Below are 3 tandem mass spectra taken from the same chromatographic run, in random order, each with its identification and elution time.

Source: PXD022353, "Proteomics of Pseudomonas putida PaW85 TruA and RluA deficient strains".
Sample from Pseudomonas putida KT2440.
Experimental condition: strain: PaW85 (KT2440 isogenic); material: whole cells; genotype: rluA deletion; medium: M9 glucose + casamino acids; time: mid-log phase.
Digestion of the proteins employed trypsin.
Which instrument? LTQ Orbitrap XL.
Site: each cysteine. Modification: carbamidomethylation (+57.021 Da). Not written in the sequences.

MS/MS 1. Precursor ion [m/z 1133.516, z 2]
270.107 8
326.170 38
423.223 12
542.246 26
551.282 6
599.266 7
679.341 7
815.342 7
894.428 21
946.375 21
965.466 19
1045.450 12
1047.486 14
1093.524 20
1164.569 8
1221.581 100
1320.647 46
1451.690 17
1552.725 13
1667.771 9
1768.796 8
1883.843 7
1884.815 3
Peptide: GDPLDTDTMVGAQASQQQFEK 0.99
Matched peaks:
y3 +FEK: 423.22
y4 +Q: 551.28
y5 +Q: 679.34
y7 +SQ: 894.43
y8 +A: 965.47
y9 +Q: 1093.52
y10 +A: 1164.57
y11 +G: 1221.58
y12 +V: 1320.65
y13 +M: 1451.69
y14 +T: 1552.73
y15 +D: 1667.77
y16 +T: 1768.80
y17 +D: 1883.84
y19 2+ +PL: 1047.49
b3 +GDP: 270.11
b6 +LDT: 599.27
b8 +DT: 815.34
b9 +M: 946.38
b10 +V: 1045.45
DPL internal: 326.17
PLDTD internal: 542.25
Elution time: 134.8 minutes

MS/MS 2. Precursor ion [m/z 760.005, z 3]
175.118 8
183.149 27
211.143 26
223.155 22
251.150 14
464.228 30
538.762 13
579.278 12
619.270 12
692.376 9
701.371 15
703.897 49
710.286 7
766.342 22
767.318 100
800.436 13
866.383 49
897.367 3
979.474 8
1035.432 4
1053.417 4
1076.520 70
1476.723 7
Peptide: SPYAAEFMSSMPLVGMDGTMR 0.99
Matched peaks:
y1 +R: 175.12
y4 +GTM: 464.23
y6 +MD: 710.29
y7 +G: 767.32
y8 +V: 866.38
y9 +L: 979.47
y10 +P: 1076.52
y10 2+: 538.76
b6: 619.27
b7 +F: 766.34
b8 +M: 897.37
b10-H2O: 1053.42
PL-CO internal: 183.15
PL internal: 211.14
Elution time: 225.8 minutes

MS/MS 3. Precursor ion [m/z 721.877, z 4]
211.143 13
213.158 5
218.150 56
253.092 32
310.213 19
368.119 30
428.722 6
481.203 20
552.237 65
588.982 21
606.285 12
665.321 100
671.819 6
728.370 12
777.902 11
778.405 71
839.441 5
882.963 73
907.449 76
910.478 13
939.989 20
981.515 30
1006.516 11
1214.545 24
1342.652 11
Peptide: DHDLALLEVNPLVIKADGDLHCLDAK 0.99
Matched peaks:
y2 +AK: 218.15
y5 +CLD: 606.29
y7 2+ +LH: 428.72
y11: 1214.55
y12 +K: 1342.65
y12 2+: 671.82
y13 2+ +I: 728.37
y14 2+ +V: 777.90
y16 2+ +PL: 882.96
y16 3+: 588.98
y17 2+ +N: 939.99
b2 +DH: 253.09
b3 +D: 368.12
b4 +L: 481.20
b5 +A: 552.24
b6 +L: 665.32
b7 +L: 778.41
b8 +E: 907.45
b9 +V: 1006.52
PL internal: 211.14
LV internal: 213.16
PLV internal: 310.21
Elution time: 204.5 minutes